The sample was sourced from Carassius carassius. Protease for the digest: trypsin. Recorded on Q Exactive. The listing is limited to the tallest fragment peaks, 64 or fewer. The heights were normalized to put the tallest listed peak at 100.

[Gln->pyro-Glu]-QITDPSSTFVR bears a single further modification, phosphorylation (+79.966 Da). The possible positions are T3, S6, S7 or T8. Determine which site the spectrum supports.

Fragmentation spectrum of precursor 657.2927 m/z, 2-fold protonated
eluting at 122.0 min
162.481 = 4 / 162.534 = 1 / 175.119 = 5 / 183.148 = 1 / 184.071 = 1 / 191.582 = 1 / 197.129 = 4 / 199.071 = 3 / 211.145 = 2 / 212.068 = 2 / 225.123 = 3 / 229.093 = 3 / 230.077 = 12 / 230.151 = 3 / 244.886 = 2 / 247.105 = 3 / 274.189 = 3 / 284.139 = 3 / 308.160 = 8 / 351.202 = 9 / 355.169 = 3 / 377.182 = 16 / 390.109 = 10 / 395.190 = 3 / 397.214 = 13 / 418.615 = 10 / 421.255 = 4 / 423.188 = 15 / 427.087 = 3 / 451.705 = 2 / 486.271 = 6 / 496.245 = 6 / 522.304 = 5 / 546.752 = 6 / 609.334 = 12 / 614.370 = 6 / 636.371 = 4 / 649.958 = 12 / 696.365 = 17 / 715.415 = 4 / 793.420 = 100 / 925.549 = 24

The evidence from y7++ at 397.214, y6 at 696.365 and y7 at 793.420 fits T3 and not S6. Compatible with y7++ at 397.214, y6 at 696.365 and y7 at 793.420: T3. Not compatible: S7. It is T3, and not T8, that fits y7++ at 397.214, y6 at 696.365 and y7 at 793.420. Site assignment: T3 ([Gln->pyro-Glu]-QIT[Phospho]DPSSTFVR).

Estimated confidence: 0.99
Peak annotations:
y7	793.42
y6	696.37
b4-H3PO4	423.19
y7++	397.21
y5	609.33
b3-H3PO4	308.16
y9-H3PO4++	496.25
y4	522.30
y1	175.12
y3	421.26
a2	197.13
b2	225.12
y2	274.19